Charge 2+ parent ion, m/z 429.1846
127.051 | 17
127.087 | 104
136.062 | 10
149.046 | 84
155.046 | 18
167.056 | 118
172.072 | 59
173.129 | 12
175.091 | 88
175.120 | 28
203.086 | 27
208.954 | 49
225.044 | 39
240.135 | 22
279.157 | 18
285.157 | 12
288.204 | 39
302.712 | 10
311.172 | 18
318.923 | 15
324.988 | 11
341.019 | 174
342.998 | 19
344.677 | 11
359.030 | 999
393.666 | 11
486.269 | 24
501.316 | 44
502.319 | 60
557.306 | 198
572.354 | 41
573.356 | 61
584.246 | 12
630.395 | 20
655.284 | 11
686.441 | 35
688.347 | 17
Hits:
1. AMAS(ph)ELR: 0.99
Mods: phosphorylation on S4; Formula: C31H57N10O14PS; Monoisotopic mass: 856.3514 Da; Source protein: PH and SEC7 domain-containing protein 1 (PSD, A5PKW4); Residues: 913-919; Protein's organism: Homo sapiens; Neutral mass: 856.355 Da; Order not fixed by the main ion series: S4-E5
Peak annotations: 175.091 = a2; 175.120 = y1; 203.086 = b2; 279.157 = y5-H3PO4²⁺; 288.204 = y2; 344.677 = y6-H3PO4²⁺; 393.666 = y6²⁺; 486.269 = y4-H3PO4; 557.306 = y5-H3PO4; 584.246 = y4; 655.284 = y5; 688.347 = y6-H3PO4

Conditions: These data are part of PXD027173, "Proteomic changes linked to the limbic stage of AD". Source organism: Homo sapiens. Recorded for this sample: material: brain tissue, perirhinal cortex; clinical group: Alzheimer's disease (Braak stage III-IV); extract: Fe(III)-IMAC phosphopeptide enrichment. Protein cleavage by trypsin. MS instrument: Q Exactive HF | fragmentation: HCD.